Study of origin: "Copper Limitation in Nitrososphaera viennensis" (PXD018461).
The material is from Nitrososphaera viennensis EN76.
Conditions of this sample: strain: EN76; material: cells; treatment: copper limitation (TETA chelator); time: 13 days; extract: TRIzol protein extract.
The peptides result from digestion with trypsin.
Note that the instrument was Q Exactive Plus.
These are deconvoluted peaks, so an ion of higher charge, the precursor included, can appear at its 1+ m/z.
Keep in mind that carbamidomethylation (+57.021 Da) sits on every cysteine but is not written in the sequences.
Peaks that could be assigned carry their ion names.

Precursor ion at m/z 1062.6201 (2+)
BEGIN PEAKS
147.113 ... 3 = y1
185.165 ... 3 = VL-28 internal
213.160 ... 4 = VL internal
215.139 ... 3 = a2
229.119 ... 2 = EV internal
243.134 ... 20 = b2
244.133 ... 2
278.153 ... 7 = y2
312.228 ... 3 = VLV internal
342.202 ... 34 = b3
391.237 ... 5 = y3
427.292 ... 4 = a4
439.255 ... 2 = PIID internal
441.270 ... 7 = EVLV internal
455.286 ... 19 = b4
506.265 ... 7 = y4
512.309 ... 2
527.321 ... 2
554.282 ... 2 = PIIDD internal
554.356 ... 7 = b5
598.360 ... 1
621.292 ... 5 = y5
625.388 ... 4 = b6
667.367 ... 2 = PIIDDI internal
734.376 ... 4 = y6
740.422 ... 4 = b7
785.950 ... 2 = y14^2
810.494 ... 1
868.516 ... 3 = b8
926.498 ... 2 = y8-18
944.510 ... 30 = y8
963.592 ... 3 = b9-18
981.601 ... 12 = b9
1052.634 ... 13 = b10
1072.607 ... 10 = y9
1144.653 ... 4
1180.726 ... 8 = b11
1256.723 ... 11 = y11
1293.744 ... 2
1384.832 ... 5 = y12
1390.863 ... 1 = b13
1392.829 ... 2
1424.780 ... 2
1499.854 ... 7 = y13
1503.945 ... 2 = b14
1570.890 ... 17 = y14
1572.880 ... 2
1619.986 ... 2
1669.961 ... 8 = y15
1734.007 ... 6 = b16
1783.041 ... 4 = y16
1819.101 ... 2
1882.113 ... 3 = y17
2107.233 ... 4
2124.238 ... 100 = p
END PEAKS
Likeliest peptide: IEVLVADKLAKPIIDDIMK
Probability: 0.99
Chemical formula: C97H170N22O28S
Error: -0.9 ppm
Intensity explained: 93%
Cleavages seen: 16 of 18
Protein: Nitrogen regulatory protein P-II (NVIE_014570, A0A060HJJ5)
Position in protein: 63-81
Taxon: Nitrososphaera viennensis
Neutral mass: 2123.226 Da